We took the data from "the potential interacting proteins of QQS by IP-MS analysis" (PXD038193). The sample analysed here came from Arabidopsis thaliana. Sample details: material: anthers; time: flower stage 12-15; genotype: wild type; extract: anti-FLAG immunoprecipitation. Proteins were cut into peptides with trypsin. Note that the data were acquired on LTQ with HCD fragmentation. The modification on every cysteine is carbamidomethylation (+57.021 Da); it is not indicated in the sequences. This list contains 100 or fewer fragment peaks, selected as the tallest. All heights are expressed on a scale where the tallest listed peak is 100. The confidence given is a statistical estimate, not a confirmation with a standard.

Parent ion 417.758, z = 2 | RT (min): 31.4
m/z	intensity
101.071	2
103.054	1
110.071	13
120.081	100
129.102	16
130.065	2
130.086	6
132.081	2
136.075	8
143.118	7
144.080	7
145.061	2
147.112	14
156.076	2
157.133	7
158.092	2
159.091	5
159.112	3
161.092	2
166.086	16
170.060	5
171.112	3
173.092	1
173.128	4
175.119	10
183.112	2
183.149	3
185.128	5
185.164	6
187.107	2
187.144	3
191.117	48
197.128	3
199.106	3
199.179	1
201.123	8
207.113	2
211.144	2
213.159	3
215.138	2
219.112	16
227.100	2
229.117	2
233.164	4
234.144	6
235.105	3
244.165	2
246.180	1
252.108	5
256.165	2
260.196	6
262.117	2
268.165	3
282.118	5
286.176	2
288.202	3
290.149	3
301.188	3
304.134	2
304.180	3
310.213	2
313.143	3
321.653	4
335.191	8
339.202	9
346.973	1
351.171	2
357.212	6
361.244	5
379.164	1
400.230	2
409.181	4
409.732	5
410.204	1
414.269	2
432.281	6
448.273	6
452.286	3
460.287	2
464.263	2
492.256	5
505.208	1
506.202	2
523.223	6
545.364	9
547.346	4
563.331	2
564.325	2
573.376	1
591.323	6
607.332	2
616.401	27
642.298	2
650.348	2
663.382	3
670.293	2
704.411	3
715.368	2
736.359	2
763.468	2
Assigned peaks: y1 = 147.112 | y2 = 260.196 | y3 = 361.244 | y4 = 432.281 | y5 = 545.364 | y6 = 616.401 | y7 = 763.468 | b2 = 219.112 | b3 = 290.149 | y1-H2O = 129.102 | y1-NH3 = 130.086 | y4-H2O = 414.269 | a2 = 191.117 | internal-AL-CO = 157.133 | internal-AT = 173.092 | internal-AL = 185.128 | internal-TI-CO = 187.144 | internal-TI-H2O = 197.128 | internal-TI = 215.138 | internal-ALA = 256.165 | internal-LAT-H2O = 268.165 | internal-LAT = 286.176 | internal-ALAT = 357.212 | immonium F = 120.081
Match: AFALATIK (0.99)
Modified residues: none
Formula: C40H67N9O10
Cleavages seen: 7 of 7
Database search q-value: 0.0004
Neutral mass: 833.501 Da